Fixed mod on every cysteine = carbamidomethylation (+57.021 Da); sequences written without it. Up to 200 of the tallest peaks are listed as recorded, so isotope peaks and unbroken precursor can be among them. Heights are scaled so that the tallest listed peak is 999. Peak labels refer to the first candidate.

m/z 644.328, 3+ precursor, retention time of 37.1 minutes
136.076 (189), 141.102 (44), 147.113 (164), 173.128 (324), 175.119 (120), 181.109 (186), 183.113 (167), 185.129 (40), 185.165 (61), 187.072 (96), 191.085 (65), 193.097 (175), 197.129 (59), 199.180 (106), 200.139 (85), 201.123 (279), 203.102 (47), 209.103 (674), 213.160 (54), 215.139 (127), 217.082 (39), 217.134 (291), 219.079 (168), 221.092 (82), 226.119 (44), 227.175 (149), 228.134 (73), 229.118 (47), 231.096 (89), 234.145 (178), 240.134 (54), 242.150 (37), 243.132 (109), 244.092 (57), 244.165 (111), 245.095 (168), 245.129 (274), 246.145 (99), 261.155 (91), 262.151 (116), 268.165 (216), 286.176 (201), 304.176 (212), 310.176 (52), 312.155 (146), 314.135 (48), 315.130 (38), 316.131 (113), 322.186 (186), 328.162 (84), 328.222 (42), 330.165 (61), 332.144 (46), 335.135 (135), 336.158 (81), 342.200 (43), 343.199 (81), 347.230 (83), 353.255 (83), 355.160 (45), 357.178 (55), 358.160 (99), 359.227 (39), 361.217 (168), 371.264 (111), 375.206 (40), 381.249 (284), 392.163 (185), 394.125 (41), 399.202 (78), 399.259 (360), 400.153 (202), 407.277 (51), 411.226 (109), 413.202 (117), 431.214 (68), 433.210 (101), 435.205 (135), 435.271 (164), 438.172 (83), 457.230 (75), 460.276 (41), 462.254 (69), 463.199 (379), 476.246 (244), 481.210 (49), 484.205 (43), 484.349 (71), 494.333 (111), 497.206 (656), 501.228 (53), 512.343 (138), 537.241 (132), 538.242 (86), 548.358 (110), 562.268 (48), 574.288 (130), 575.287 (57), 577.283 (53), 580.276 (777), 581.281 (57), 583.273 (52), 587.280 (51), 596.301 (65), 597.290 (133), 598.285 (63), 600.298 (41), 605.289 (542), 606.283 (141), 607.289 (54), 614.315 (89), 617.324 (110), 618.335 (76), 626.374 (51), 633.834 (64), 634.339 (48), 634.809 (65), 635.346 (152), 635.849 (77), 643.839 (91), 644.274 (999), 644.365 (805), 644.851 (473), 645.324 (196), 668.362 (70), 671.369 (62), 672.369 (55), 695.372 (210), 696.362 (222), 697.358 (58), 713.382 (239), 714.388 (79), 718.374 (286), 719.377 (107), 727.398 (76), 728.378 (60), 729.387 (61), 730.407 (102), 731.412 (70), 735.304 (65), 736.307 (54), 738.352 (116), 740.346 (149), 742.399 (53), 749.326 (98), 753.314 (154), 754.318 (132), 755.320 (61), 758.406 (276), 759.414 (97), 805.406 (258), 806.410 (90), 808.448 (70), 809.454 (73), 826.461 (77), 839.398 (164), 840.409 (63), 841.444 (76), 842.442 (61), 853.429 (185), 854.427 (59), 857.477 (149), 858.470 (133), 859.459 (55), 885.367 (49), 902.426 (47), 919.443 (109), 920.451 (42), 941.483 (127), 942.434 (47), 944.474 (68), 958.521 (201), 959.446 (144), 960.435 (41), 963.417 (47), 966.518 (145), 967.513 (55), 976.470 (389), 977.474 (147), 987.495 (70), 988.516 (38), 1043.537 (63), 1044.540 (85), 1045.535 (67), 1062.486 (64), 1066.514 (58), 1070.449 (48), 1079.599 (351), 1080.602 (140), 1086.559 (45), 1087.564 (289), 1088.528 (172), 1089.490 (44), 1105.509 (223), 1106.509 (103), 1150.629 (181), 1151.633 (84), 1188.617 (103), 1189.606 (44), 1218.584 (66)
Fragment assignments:
175.12  y(1) +R
262.15  y(2) +S
361.22  y(3) +V
476.25  y(4) +D
605.29  y(5) +E
718.37  y(6) +L
805.41  y(7) +S
919.44  y(8) +N
976.47  y(9) +G
1105.51  y(10) +E
501.23  b(4)
614.32  b(5) +L
713.38  b(6) +V
826.46  b(7) +I
587.28  y(5)-H2O
902.43  y(8)-NH3
959.45  y(9)-NH3
240.13  b(2)-NH3
355.16  b(3)-NH3
484.21  b(4)-NH3
596.30  b(5)-H2O
597.29  b(5)-NH3
695.37  b(6)-H2O
696.36  b(6)-NH3
342.20  internal ELV
358.16  internal DEL
457.23  internal DELV
714.39  b(6) isotope
719.38  y(6) isotope
806.41  y(7) isotope
920.45  y(8) isotope
977.47  y(9) isotope
1106.51  y(10) isotope
Candidates, best first:
- QKDELVIEGNSLEDVSR, probability 99%
Modified residues: none
Cleavages seen: 13 of 16
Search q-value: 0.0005
Source protein: Large ribosomal subunit protein uL6 (PSYICH_LOCUS4786, A0A9P0CHS1)
Position in protein: 138-154
Protein's organism: Psylliodes chrysocephalus
Precursor neutral mass: 1929.962 Da
Order not fixed by the main ion series: Q1-E4
Looks chimeric with: VTETVLAYTYK/2 at m/z 644.35, with y(1) 147.11, b(2) 201.12, y(2) 310.18, b(3) 330.17, y(3) 411.23, b(4) 431.21, y(4) 574.29, y(5) 645.32, y(6) 758.41, y(7) 857.48, y(8) 958.52, y(9) 1087.56, y(10) 1188.62

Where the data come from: The origin of the sample is Psylliodes chrysocephalus. Conditions of this sample: material: whole body, adult females (pool of 4). Digestion was done with trypsin. Fragmentation by HCD; spectra measured on Q Exactive.